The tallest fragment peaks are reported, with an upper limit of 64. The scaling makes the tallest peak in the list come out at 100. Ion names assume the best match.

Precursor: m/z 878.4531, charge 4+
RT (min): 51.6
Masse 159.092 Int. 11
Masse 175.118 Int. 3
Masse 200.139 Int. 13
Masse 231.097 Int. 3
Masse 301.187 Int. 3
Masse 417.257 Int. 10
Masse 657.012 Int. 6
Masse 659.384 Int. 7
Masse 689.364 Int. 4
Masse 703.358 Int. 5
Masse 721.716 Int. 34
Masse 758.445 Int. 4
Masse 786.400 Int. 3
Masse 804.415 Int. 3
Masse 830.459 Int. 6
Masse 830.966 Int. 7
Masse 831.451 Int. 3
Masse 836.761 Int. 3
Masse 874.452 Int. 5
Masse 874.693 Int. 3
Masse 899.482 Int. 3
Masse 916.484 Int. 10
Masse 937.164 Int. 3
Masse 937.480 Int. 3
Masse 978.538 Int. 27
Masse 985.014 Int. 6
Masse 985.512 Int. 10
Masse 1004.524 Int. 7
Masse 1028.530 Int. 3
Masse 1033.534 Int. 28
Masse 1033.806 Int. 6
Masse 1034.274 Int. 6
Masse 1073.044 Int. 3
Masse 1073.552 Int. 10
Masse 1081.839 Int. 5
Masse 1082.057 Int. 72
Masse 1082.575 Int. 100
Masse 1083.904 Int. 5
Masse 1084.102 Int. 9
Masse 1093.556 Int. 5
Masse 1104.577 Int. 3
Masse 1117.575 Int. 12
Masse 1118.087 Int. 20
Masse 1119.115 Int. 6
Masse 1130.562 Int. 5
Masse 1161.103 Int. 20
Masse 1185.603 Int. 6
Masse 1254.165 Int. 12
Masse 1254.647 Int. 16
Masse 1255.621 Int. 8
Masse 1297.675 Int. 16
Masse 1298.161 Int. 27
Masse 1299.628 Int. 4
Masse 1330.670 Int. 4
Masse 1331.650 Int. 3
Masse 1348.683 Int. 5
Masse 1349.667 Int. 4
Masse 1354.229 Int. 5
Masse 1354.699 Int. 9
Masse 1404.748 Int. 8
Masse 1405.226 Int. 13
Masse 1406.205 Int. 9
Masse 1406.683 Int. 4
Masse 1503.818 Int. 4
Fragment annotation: 175.118 y1, 417.257 y2, 659.384 y4, 758.445 y5, 978.538 y7, 1093.556 y8, 1503.818 y12, 830.459 y13++, 916.484 y15++, 985.014 y16++, 657.012 y16+++, 1033.534 y17++, 689.364 y17+++, 1082.057 y18++, 721.716 y18+++, 1117.575 y19++, 1161.103 y20++, 1254.165 y21++, 1297.675 y22++, 1404.748 y24++, 1104.577 y29+++, 200.139 b2, 301.187 b3, 703.358 b7, 804.415 b8, 1004.524 b10, 1348.683 b13, 1073.044 y18-H2O++, 1073.552 y18-NH3++, 786.400 b8-H2O, 899.482 b9-H2O, 1330.670 b13-H2O, 1331.650 b13-NH3, 231.097 int. TE, 159.092 immonium W, 830.966 y13++ M+1, 985.512 y16++ M+1
Interpretation: AKTESSVTLSWSAPPHGDRPVTIDGYVLEK(gg)R
Confidence in the match: very high
Close rivals: -
Mods: a diglycine remnant of ubiquitin on K30
Intensity explained: 57%
Bond coverage: 20 of 30
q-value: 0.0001
Source protein: Obscurin (Obscn, A2AAJ9)
Measured neutral mass: 3509.783 Da
Order not fixed by the main ion series: A1-K2, E4-V7, G17-D18, P20-I23, G25-Y26, L28-E29

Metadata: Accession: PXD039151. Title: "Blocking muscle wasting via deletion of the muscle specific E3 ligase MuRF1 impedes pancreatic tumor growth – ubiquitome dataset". Sample organism: Mus musculus. Sample conditions: material: tibialis anterior muscle (pooled); extract: diGly (K-ε-GG) ubiquitin remnant peptide enrichment. The digest was prepared with trypsin. Spectra were recorded on Orbitrap Fusion Lumos using HCD fragmentation.